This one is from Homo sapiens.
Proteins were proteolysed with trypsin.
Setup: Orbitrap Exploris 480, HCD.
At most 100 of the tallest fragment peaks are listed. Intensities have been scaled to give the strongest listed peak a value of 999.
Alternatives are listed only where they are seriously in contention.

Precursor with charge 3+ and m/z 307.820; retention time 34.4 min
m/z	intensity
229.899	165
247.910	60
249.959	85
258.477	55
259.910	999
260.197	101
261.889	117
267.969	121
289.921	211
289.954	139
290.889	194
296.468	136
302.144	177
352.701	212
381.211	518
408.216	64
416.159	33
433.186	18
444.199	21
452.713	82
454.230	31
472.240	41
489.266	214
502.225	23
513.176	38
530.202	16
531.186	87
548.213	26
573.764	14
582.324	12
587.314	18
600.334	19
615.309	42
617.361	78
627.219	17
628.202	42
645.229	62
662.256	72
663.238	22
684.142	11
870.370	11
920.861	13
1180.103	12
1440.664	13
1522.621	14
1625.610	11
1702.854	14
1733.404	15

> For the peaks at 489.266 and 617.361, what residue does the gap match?
Measured gap 128.095 versus residue mass 128.095: a match to lysine (K).

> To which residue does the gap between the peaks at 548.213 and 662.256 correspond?
The two peaks differ by 114.043; this matches asparagine (N), residue mass 114.043.

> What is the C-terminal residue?
Lysine (K).

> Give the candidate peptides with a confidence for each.
C[Carbamidomethyl]GSKDNIK [99%]

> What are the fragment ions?
260.197 is y2, 302.144 is parent-NH3^3, 352.701 is y6^2, 381.211 is y7^2, 416.159 is b4-NH3, 433.186 is b4, 472.240 is y4-NH3, 489.266 is y4, 530.202 is b5-H2O, 531.186 is b5-NH3, 548.213 is b5, 600.334 is y5-NH3, 617.361 is y5, 645.229 is b6-NH3, 662.256 is b6

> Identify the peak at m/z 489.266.
m/z 489.266 represents y4, namely the last 4 residues (DNIK), charge 1+.